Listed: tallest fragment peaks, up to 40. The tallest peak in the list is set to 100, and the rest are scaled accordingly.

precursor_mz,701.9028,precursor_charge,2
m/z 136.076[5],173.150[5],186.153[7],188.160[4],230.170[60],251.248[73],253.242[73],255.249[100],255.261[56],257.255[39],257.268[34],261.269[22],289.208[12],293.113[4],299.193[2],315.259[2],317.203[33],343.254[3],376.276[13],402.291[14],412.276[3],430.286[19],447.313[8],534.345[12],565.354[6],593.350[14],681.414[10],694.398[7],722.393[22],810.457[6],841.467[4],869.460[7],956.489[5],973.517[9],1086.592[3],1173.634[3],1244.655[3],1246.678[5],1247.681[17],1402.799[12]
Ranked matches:
1. [TMT6plex]-SIYEFSAK[TMT6plex] [almost certain, 99%]
Mods: a TMT 6/10/11-plex tag on the N-terminus and a TMT 6/10/11-plex tag on K8
Mass error: +0.1 ppm
Bond coverage: 7 of 7
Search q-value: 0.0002
Protein's organism: Cyprinodon variegatus
Residues whose order the peaks leave open: none
Identified fragments:
y1	376.28
y2	447.31
y3	534.35
y4	681.41
y5	810.46
y6	973.52
b1	317.20
b2	430.29
b3	593.35
b4	722.39
b5	869.46
b6	956.49
b2-H2O	412.28
a1	289.21
a2	402.29
a3	565.35
a4	694.40
a5	841.47
parent	1402.80
immonium Y	136.08
intact tag	230.17

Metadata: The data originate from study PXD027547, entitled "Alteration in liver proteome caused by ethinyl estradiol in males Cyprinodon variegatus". In terms of species, the sample is from Cyprinodon variegatus. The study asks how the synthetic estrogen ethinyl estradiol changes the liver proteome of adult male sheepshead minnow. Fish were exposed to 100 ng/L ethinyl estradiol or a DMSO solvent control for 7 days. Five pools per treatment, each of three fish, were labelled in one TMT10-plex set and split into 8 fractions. Experimental condition: run type: fraction series; material: liver; sex: male; TMT mix: 5 ethinyl estradiol 100 ng/L pools and 5 solvent control (DMSO) pools; time: 7 days exposure. Digestion of the proteins employed trypsin. MS used: LTQ Orbitrap Elite.